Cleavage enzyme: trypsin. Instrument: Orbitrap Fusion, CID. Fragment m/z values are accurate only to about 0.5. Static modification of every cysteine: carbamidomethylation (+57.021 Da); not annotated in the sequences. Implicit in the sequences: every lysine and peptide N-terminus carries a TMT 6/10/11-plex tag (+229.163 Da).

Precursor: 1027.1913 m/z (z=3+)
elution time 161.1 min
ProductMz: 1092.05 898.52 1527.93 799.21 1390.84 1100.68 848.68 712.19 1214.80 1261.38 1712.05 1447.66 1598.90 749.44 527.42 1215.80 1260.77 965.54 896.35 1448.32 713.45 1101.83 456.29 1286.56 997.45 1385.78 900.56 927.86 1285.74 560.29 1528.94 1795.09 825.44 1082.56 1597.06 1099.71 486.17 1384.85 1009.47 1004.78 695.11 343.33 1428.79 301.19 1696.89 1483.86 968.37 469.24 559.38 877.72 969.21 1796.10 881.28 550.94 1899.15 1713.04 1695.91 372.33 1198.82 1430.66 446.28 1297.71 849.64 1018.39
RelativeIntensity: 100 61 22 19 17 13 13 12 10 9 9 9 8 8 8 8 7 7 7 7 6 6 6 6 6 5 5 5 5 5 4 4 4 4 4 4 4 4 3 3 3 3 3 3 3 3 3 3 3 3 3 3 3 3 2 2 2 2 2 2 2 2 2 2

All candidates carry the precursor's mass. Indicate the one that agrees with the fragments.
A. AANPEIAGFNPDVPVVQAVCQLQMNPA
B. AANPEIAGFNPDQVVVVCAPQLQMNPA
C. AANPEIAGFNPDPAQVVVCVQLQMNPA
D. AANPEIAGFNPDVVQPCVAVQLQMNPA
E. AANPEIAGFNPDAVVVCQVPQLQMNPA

AANPEIAGFNPDAVVVCQVPQLQMNPA (E).

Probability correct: 99%
Fragment matches: 560.29 = y5 | 898.52 = y8 | 997.45 = y9 | 1285.74 = y11 | 1384.85 = y12 | 1483.86 = y13 | 372.33 = b2 | 486.17 = b3 | 712.19 = b5 | 825.44 = b6 | 896.35 = b7 | 1100.68 = b9 | 1214.80 = b10 | 749.44 = b13++ | 799.21 = b14++ | 1695.91 = b15 | 848.68 = b15++ | 1795.09 = b16 | 1092.05 = b19++ | 1260.77 = b22++ | 1447.66 = b25++ | 469.24 = b3-NH3 | 1101.83 = b9 13C | 1215.80 = b10 13C | 1796.10 = b16 13C